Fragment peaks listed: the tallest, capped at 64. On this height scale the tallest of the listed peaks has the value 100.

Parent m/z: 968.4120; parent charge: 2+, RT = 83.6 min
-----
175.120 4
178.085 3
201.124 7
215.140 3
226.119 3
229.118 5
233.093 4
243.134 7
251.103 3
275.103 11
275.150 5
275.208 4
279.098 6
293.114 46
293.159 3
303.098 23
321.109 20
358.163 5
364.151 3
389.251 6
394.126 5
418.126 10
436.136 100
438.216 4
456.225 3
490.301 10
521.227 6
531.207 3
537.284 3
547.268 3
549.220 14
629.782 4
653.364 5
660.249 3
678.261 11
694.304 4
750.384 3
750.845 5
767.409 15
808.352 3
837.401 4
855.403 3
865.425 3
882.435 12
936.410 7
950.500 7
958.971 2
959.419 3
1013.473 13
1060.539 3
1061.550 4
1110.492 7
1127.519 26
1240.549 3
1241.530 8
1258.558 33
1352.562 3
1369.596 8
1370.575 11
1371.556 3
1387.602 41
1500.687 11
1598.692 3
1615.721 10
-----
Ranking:
#1 [+42.0106]-DYDIEMNMDNYTNKK: 0.70
Neutral mass: 1934.809 Da
Marked peaks:
201.12  internal DI-CO
215.14  internal IE-CO
229.12  internal DI
243.13  internal IE
251.10  internal YD-CO
275.21  y(2)
279.10  internal YD
293.11  a(2)
303.10  b(2)-H2O
321.11  b(2)
358.16  internal DIE
389.25  y(3)
418.13  b(3)-H2O
436.14  b(3)
490.30  y(4)
521.23  a(4)
531.21  b(4)-H2O
549.22  b(4)
629.78  y(10)(2+)
653.36  y(5)
660.25  b(5)-H2O
678.26  b(5)
694.30  y(11)(2+)
750.38  y(6)-NH3
750.85  y(12)(2+)
767.41  y(6)
882.44  y(7)
1013.47  y(8)
1110.49  y(9)-NH3
1127.52  y(9)
1240.55  y(10)-H2O
1241.53  y(10)-NH3
1258.56  y(10)
1369.60  y(11)-H2O
1370.58  y(11)-NH3
1387.60  y(11)
1500.69  y(12)
1598.69  y(13)-NH3
1615.72  y(13)

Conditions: Species sampled: Bombyx mori. The sample: material: whole animal; time: pupa, day 3 post-pupation; stage: pupa. Protease used: trypsin. Spectra were acquired by HCD fragmentation; the instrument was Orbitrap Exploris 480.